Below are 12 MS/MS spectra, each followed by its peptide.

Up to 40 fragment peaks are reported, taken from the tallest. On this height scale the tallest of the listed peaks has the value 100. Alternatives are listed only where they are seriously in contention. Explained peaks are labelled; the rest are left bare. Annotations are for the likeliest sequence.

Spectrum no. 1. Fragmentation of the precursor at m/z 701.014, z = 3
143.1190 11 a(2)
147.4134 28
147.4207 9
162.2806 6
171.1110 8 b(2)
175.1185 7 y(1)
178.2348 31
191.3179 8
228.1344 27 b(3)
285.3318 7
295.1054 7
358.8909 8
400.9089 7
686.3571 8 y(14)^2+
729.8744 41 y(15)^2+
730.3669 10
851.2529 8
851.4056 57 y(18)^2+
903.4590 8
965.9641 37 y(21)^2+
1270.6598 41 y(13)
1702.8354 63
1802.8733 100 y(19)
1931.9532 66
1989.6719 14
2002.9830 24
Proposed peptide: VAGATGGESTPSTPGGVTEGGRR - 90%
Molecular formula: C84H141N29O34
Bond coverage: 8 of 22
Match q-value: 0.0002
Source protein: Protein split ends isoform X1 (LOC113492996, A0A7E5VE49)
Order not shown by the fragments: V1-A2, G6-E8, P11-R22

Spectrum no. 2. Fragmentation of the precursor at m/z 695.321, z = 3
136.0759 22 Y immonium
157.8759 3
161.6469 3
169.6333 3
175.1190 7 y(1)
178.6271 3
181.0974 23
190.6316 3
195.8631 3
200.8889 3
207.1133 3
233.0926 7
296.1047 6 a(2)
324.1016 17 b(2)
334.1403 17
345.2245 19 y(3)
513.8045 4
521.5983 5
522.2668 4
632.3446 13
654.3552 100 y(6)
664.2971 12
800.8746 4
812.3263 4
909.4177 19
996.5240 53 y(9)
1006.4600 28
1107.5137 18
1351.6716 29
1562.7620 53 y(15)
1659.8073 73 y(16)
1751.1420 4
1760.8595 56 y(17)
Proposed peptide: YC[Carbamidomethyl]TPPDAAPDARDPPDVAR - 90%
Molecular formula: C88H134N26O31S
Bond coverage: 7 of 18
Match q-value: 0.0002
Source protein: Guanine nucleotide-binding protein G(s) subunit alpha (LOC113494278, A0A7E5VJ79)
Order not shown by the fragments: Y1-C2, P5-D10, A11-D13, P14-D16, V17-A18

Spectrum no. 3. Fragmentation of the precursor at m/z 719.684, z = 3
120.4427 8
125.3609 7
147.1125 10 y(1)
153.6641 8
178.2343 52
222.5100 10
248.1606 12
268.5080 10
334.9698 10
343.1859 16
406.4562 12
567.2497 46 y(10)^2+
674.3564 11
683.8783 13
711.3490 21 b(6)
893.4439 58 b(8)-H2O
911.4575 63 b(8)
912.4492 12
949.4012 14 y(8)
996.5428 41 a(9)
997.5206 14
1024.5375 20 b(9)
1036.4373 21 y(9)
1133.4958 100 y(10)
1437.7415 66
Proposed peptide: VRNPDELSIPSDSENEDLK - 90%
Molecular formula: C89H145N25O37
Bond coverage: 6 of 18
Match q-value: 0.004
Source protein: Uncharacterized protein LOC113492773 isoform X1 (LOC113492773, A0A7E5VDA6)
Order not shown by the fragments: V1-E6, L7-S8, D12-L18

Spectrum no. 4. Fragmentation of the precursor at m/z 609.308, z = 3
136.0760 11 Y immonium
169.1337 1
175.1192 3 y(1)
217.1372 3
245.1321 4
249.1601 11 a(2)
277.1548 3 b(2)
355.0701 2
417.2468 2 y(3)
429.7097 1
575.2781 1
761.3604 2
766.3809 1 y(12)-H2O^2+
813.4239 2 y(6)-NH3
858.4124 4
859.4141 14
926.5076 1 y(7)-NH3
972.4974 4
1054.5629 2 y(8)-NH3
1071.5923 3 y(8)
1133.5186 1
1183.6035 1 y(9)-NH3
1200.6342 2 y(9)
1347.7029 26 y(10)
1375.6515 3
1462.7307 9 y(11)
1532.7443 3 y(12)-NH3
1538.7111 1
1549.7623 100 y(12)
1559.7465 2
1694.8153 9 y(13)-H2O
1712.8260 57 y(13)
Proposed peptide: IYSDFEQIRQEIER - 99%
Molecular formula: C80H124N22O27
Bond coverage: 8 of 13
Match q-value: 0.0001
Source protein: dynamin GTPase (LOC113508433, A0A7E5X4C8)
Order not shown by the fragments: Q7-E11, I12-E13

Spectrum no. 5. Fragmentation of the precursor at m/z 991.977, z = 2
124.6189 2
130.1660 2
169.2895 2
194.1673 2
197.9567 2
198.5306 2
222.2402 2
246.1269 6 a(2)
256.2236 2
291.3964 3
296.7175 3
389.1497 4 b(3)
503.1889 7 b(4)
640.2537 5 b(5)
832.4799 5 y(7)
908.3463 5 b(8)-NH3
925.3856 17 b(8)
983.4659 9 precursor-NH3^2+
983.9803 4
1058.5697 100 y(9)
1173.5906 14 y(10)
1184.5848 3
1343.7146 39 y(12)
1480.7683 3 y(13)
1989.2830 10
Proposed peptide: C[Carbamidomethyl]IDNHGLDPELLC[Carbamidomethyl]TLGR - 90%
Molecular formula: C82H135N25O28S2
Bond coverage: 6 of 16
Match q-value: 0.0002
Source protein: E3 SUMO-protein ligase RanBP2-like (LOC113492734, A0A7E5VD10)
Order not shown by the fragments: C1-D3, G6-L7, P9-E10, L11-R17

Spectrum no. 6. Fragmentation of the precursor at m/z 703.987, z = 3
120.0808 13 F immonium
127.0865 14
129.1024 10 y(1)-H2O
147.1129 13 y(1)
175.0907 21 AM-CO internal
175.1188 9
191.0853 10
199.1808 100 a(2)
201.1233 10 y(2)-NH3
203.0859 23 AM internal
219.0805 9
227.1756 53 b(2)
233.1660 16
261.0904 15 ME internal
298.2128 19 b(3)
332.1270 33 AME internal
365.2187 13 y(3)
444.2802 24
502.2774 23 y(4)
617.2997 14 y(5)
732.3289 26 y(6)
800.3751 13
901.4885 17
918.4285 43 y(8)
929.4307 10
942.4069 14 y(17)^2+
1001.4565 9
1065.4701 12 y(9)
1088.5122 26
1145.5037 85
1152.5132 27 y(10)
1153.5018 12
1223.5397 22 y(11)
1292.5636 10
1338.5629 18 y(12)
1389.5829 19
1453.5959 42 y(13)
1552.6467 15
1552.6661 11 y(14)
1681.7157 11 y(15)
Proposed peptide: IIAMEVDDASM[Oxidation]SVDDHFAK - 99%
Molecular formula: C89H140N22O33S2
Bond coverage: 15 of 18
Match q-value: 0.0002
Order not shown by the fragments: S12-V13, F17-A18

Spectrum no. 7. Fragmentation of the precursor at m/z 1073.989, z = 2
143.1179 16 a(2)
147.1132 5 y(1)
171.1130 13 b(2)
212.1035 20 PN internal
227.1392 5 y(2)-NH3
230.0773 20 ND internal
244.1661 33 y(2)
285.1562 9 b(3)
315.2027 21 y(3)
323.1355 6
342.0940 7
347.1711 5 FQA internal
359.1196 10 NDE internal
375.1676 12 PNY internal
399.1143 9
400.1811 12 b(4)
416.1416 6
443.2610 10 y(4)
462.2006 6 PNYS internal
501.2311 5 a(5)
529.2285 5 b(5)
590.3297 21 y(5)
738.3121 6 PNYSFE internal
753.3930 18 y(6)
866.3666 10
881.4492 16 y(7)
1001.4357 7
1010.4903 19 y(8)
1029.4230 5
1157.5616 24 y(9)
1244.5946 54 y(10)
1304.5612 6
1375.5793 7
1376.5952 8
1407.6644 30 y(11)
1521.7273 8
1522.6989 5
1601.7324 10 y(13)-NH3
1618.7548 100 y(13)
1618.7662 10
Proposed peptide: GLNDEPNYSFEQYFQAPK - 99%
Molecular formula: C98H135N23O32
Bond coverage: 15 of 17
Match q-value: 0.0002
Order not shown by the fragments: G1-L2, P6-N7

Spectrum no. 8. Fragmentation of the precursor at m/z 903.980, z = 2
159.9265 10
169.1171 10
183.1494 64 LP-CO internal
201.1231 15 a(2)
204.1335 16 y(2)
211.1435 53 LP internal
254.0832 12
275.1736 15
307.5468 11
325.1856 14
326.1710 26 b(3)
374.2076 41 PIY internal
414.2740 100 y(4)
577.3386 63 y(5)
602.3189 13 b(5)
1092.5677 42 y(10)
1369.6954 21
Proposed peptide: DLPIYITDDAIYPIGK - 90%
Molecular formula: C85H131N17O26
Bond coverage: 6 of 15
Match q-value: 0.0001
Source protein: leucine--tRNA ligase (LOC113496341, A0A7E5VSN7)
Order not shown by the fragments: D1-P3, I4-Y5, T7-I11, P13-I14, G15-K16

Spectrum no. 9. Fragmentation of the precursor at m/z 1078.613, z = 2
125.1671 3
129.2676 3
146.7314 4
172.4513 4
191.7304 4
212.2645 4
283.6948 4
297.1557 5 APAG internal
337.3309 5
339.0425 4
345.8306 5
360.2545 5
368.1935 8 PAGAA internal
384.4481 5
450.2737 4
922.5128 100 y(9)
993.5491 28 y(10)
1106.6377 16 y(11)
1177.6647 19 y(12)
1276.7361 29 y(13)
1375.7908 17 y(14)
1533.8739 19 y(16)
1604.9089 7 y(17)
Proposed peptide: LAAPAGAAGTVVALAPPAAPNTVR - 90%
Molecular formula: C96H162N28O28
Bond coverage: 8 of 23
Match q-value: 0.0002
Source protein: 5'-3' exoribonuclease 1 (LOC113502334, A0A7E5WHN5)
Order not shown by the fragments: L1-A7, G9-T10, P16-R24

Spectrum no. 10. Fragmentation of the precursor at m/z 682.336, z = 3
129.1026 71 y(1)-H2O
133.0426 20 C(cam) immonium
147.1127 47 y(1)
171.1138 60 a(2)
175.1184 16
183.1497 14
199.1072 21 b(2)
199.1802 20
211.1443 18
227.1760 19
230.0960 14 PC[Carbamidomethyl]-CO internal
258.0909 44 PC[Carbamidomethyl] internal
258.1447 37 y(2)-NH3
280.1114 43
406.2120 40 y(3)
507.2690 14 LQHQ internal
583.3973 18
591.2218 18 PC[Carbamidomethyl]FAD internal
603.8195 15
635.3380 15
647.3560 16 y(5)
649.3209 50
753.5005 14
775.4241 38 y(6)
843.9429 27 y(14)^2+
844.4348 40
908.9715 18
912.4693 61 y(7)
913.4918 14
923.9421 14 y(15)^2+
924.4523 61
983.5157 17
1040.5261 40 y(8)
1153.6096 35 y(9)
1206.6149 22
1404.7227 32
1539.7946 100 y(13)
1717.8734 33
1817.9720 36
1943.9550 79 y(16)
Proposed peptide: TPC[Carbamidomethyl]FADTVLQHQQIMQK - 99%
Molecular formula: C88H141N25O27S2
Bond coverage: 11 of 16
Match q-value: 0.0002
Order not shown by the fragments: A5-V8, Q13-I14, M15-Q16

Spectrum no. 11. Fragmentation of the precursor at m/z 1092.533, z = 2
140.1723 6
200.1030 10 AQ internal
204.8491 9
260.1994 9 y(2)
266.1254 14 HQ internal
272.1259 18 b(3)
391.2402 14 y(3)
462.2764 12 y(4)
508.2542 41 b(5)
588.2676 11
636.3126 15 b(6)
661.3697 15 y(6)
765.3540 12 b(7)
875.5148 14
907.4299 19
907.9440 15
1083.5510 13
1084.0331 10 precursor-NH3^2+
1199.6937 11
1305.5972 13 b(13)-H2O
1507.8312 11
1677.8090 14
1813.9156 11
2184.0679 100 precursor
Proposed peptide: EAAVHQEEAGSTLAEAQAMLK - 90%
Molecular formula: C91H150N26O34S
Bond coverage: 8 of 20
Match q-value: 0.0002
Source protein: Spectrin beta chain, non-erythrocytic 1 isoform X1 (LOC113507246, A0A7E5WZP3)
Order not shown by the fragments: E1-A3, V4-H5, E8-E15, A16-Q17, L20-K21

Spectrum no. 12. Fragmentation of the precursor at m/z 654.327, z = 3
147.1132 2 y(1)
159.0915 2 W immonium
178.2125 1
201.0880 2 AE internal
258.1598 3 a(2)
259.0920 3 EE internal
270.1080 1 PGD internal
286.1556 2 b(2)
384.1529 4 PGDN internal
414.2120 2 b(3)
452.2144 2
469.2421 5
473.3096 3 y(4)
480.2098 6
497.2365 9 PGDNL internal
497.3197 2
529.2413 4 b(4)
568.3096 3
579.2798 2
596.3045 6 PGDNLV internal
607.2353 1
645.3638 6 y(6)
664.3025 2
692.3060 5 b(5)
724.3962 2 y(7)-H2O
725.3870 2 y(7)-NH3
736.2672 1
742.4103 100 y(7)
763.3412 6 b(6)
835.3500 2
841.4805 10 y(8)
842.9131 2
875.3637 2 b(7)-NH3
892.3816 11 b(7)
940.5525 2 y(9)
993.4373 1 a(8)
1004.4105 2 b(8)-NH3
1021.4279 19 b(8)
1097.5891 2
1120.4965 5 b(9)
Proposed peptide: WVQDYAEEVVPGDNLVK - 99%
Molecular formula: C89H133N21O29
Bond coverage: 12 of 16
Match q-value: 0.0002
Source protein: Sulfide:quinone oxidoreductase, mitochondrial (LOC113494746, A0A7E5VLC4)
Order not shown by the fragments: W1-V2, G12-D13, N14-V16

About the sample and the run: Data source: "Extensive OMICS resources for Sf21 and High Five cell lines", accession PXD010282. Species in the dataset: Spodoptera frugiperda and Trichoplusia ni. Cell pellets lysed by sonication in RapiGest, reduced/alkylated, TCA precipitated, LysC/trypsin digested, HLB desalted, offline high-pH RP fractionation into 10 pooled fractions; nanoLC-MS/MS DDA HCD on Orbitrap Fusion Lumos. Digestion: trypsin. These are deconvoluted peaks, so an ion of higher charge, the precursor included, can appear at its 1+ m/z.